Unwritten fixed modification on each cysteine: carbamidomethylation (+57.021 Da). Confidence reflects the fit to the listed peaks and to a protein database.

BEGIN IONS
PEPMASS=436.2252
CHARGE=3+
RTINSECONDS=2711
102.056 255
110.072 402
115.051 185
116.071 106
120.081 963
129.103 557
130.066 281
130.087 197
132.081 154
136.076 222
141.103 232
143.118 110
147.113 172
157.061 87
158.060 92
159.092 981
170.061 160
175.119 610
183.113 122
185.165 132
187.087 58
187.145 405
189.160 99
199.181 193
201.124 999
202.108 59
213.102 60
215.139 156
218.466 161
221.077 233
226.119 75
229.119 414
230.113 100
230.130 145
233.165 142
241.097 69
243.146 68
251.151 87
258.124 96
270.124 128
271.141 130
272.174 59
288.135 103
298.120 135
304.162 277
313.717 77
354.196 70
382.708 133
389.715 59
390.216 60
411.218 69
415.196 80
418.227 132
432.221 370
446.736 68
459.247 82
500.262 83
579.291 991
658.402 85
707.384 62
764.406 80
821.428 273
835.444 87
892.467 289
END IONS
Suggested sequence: VEWAK(+114.04)FQER, high
Modifications: a diglycine remnant of ubiquitin on K5
Elemental formula: C59H87N17O17
Calculated mass: 1305.6466 Da
Intensity explained: 52%
Protein match: Splicing factor 3A subunit 1 (SF3A1, Q15459)
Organism: Homo sapiens
Annotation:
m/z 102.056: immonium E
m/z 120.081: immonium F
m/z 159.092: immonium W
m/z 175.119: y1
m/z 201.124: a2
m/z 229.119: b2
m/z 230.130: int. WA-CO
m/z 258.124: int. WA
m/z 304.162: y2
m/z 390.216: int. K(+114.04)F
m/z 411.218: y5++
m/z 415.196: b3
m/z 432.221: y3
m/z 446.736: y6++
m/z 500.262: int. WAK(+114.04)
m/z 579.291: y4
m/z 821.428: y5
m/z 892.467: y6

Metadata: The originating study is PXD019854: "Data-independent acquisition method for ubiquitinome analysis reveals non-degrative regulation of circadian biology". Material from Homo sapiens was analysed. The peptides come from proteins digested with trypsin. The instrument was Q Exactive, and the fragmentation method was HCD.